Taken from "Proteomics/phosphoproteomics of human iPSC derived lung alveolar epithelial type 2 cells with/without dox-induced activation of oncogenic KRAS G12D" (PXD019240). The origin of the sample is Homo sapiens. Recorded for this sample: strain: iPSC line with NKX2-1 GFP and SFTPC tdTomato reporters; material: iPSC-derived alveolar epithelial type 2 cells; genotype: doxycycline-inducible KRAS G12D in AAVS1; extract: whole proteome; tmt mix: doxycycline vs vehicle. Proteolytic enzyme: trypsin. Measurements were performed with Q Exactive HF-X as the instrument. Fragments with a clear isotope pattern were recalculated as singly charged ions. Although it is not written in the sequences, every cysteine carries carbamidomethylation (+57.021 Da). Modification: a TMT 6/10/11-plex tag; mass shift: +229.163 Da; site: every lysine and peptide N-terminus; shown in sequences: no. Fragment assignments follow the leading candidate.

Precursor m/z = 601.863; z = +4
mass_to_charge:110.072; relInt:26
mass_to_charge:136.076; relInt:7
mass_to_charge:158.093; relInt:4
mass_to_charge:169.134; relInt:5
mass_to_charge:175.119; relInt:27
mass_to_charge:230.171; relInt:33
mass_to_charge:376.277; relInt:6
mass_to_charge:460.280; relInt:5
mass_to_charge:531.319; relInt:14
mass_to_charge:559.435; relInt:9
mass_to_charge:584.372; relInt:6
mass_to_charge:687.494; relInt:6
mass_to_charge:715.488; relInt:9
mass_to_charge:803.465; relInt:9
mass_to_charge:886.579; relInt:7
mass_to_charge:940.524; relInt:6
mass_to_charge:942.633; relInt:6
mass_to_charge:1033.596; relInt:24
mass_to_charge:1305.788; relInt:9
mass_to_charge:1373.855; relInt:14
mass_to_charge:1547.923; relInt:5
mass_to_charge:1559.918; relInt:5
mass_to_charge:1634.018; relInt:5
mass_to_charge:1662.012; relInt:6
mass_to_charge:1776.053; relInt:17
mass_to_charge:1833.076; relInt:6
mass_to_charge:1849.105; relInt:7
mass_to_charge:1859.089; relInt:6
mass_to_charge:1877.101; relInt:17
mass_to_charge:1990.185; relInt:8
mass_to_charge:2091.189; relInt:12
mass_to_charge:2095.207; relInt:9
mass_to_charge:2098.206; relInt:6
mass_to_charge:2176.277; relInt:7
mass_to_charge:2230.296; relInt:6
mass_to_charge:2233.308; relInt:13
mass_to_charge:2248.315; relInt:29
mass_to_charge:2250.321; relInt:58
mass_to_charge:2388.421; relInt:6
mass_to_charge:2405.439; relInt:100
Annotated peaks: 175.119 -> y1; 715.488 -> b2; 1547.923 -> b8; 2230.296 -> b14; 158.093 -> y1-NH3; 1859.089 -> b11-NH3; 559.435 -> a1; 687.494 -> a2; 230.171 -> tag ion
Match: KQMADTGKLNTLLQR - possible, 60%
Neutral mass: 2403.423 Da